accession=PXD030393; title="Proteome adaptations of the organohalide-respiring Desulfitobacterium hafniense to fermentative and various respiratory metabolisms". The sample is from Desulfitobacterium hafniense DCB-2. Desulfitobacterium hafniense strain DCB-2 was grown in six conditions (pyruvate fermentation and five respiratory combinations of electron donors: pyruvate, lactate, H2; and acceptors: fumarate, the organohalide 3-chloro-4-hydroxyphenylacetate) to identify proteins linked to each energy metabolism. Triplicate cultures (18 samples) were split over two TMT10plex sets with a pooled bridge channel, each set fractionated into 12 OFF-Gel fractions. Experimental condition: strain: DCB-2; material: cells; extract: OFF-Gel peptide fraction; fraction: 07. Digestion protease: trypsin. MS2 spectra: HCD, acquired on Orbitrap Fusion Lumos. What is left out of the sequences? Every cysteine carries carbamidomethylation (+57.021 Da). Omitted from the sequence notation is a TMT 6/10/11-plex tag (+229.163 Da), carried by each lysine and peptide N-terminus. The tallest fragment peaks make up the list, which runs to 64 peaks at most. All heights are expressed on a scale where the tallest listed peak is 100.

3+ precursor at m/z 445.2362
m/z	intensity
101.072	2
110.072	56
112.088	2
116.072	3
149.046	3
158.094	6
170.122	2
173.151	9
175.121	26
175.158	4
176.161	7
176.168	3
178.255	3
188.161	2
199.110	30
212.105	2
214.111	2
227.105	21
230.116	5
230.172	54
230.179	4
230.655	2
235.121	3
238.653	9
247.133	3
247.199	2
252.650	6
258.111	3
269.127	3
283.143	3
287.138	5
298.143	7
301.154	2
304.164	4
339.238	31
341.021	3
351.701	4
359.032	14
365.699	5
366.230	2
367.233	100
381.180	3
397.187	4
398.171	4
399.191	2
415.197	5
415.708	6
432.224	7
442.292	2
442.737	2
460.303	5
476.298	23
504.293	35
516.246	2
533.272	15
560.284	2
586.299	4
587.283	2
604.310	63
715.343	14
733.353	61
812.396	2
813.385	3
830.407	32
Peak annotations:
175.121 → y1 +R
304.164 → y2 +E
432.224 → y3 +Q
533.272 → y4 +T
604.310 → y5 +A
733.353 → y6 +E
830.407 → y7 +P
415.708 → y7++
367.233 → b1 +H
504.293 → b2 +H
252.650 → b2++
365.699 → b4++ +PE
158.094 → y1-NH3
287.138 → y2-NH3
415.197 → y3-NH3
516.246 → y4-NH3
586.299 → y5-H2O
587.283 → y5-NH3
715.343 → y6-H2O
812.396 → y7-H2O
813.385 → y7-NH3
442.737 → b6-H2O++
339.238 → a1
476.298 → a2
199.110 → internal PE-CO
212.105 → internal TQ-H2O
227.105 → internal PE
230.116 → internal TQ
235.121 → internal HP
258.111 → internal QE
283.143 → internal ATQ-H2O
298.143 → internal PEA
301.154 → internal ATQ
399.191 → internal PEAT
101.072 → Q immonium
110.072 → H immonium
112.088 → R-NH3 immonium
230.172 → intact tag
Candidate: HHPEATQER
Reliability: 99%
Modified residues: only the fixed ones | Elemental formula: C53[13C]4H89N18[15N]O18 | Calculated mass: 1332.6738 Da | Precursor error: +9.7 ppm | Matched intensity: 86% | Cleavages seen: 8 of 8 | Protein: S-adenosylmethionine synthase (metK, B8FSB9) | Residues: 201-209 | Species: Desulfitobacterium hafniense